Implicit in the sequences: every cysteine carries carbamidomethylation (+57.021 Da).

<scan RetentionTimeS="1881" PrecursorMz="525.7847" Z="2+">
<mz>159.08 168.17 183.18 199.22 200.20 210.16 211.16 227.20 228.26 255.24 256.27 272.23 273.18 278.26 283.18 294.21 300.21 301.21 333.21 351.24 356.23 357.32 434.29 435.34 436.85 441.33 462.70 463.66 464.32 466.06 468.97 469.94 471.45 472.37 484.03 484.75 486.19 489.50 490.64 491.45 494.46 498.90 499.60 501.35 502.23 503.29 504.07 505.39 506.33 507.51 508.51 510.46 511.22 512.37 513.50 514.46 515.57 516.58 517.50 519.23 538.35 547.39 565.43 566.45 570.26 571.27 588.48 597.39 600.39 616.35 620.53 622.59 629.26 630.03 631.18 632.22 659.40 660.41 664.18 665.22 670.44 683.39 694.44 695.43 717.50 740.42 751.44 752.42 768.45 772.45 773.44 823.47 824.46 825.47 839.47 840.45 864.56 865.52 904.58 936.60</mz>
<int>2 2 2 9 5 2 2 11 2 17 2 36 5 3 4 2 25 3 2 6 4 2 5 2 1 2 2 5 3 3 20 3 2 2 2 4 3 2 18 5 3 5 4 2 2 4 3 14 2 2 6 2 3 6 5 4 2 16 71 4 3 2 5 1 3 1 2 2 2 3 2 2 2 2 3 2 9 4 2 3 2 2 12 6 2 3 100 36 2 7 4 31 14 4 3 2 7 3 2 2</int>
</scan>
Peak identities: y7 = 751.44, a2 = 272.23, y7 M+1 = 752.42, b2 = 300.21, parent-H2O++ = 516.58, y6 = 694.44, y8 = 864.56, y3 = 351.24, y6 M+1 = 695.43, y5 = 565.43, y4 = 464.32, y8 M+1 = 865.52, b4 = 486.19, y5-H2O = 547.39, y2 = 294.21, y5 M+1 = 566.45
Ranking:
1. WLGETLGFK (confident, 99%)
Monoisotopic mass: 1049.5546 Da
Precursor mass error: +0.3 ppm
Explained intensity: 38%
Observed mass: 1049.555 Da
Order not shown by the fragments: F8-K9

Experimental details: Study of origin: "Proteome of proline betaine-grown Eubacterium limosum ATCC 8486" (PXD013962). Taxon: Eubacterium limosum. Experimental condition: strain: ATCC 8486; material: cells; medium: defined medium with 50 mM proline betaine; treatment: growth substrate proline betaine. Protein cleavage by trypsin. Data were collected on Orbitrap Fusion. Fragment tolerance: 0.5 m/z.